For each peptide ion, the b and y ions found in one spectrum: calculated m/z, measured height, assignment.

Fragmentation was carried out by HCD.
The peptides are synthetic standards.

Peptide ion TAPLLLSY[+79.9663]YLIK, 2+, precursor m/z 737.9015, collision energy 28
147.113	6	y1
173.092	6	b2
260.197	6	y2
270.145	8	b3
383.229	7	b4
496.313	7	b5
536.344	2	y4
609.397	2	b6
651.859	100	y10++
779.374	8	y5
866.406	41	y6
979.490	61	y7
1092.574	50	y8
1205.658	13	y9
1302.711	14	y10

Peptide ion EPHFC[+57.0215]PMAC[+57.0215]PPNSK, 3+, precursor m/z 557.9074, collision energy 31
147.113	4	y1
227.103	2	b2
234.145	3	y2
271.650	11	y5++
348.188	4	y3
351.666	4	y6++
364.162	2	b3
384.660	11	b6++
445.241	19	y4
450.181	2	b7++
485.699	4	b8++
511.230	1	b4
542.293	100	y5
671.261	15	b5
702.324	20	y6
773.361	26	y7
899.354	6	b7
904.402	1	y8
970.391	7	b8

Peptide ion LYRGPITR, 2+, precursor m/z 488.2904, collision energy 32
175.119	100	y1
276.167	10	y2
277.155	11	b2
350.217	11	y6++
401.235	3	b7++
431.748	13	y7++
433.256	25	b3
486.303	16	y4
490.277	9	b4
543.325	87	y5
587.330	5	b5
699.426	3	y6
700.414	37	b6
801.462	23	b7